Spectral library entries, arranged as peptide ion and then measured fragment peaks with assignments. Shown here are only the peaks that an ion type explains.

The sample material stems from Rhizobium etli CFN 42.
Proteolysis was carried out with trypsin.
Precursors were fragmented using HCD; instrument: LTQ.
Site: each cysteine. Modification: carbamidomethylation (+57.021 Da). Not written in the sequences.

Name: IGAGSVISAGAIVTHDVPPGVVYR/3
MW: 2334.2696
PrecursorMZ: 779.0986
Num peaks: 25
171.113 25 b2
175.119 12 y1
242.151 11 b3
368.194 10 b5-18
394.228 9 y7^2
457.279 11 a6
467.263 20 b6-18
485.274 10 b6
690.396 11 y6
787.448 100 y7
790.437 17 y15^2
825.955 17 y16^2
826.456 19 y16^2 iso1
869.471 65 y17^2
886.518 30 y8
926.012 70 y18^2
975.550 20 y19^2
1001.544 31 y9
1019.065 11 y20^2
1047.574 15 y21^2
1111.603 15 y23^2
1138.603 31 y10
1239.653 38 y11
1338.721 25 y12
1451.806 8 y13
Assignment confidence: 99%

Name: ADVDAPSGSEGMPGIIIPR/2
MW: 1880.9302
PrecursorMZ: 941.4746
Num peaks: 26
175.119 10 y1
185.093 4 internal PS
187.072 9 b2
215.103 8 internal DV
242.114 4 internal PSG
272.172 31 y2
286.140 8 b3
330.130 4 internal DVD
385.256 16 y3
401.168 17 b4
444.210 6 a5
458.190 6 internal PSGSE
472.205 12 b5
498.341 11 y4
705.875 28 y14^2
765.499 75 y7
896.544 5 y8
953.563 24 y9
1082.606 13 y10
1117.450 4 b12
1169.636 12 y11
1226.662 20 y12
1313.692 19 y13
1392.730 6 y14-18
1410.744 100 y14
1481.781 5 y15
Assignment confidence: 99%

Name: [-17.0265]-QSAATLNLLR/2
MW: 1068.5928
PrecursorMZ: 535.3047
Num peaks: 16
175.119 44 y1
252.099 12 b3-18
270.109 19 b3
288.204 27 y2
313.151 19 a4
341.146 23 b4
391.748 10 y7-18^2
401.288 22 y3
424.184 47 b5-18
442.194 27 b5
515.331 89 y4
526.299 19 prec-18^2
537.267 11 b6-18
628.415 90 y5
729.463 100 y6
800.503 16 y7
Assignment confidence: 99%

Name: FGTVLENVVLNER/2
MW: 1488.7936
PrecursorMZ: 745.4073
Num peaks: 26
120.081 13 immonium F
173.129 11 internal TV-28
175.119 17 y1
185.165 8 internal VL-28
201.124 7 internal TV
205.098 14 b2
213.160 6 internal VL
243.134 7 internal LE
288.135 40 b3-18
304.162 29 y2
306.146 38 b3
377.219 16 a4
387.204 22 b4-18
405.214 8 b4
418.206 15 y3
500.289 9 b5-18
531.290 25 y4
630.359 43 y5
729.427 19 y6
843.471 55 y7
954.503 7 y8-18
955.480 8 y8-17
972.513 87 y8
1085.597 100 y9
1184.668 17 y10
1185.661 18 y10 iso1
Assignment confidence: 99%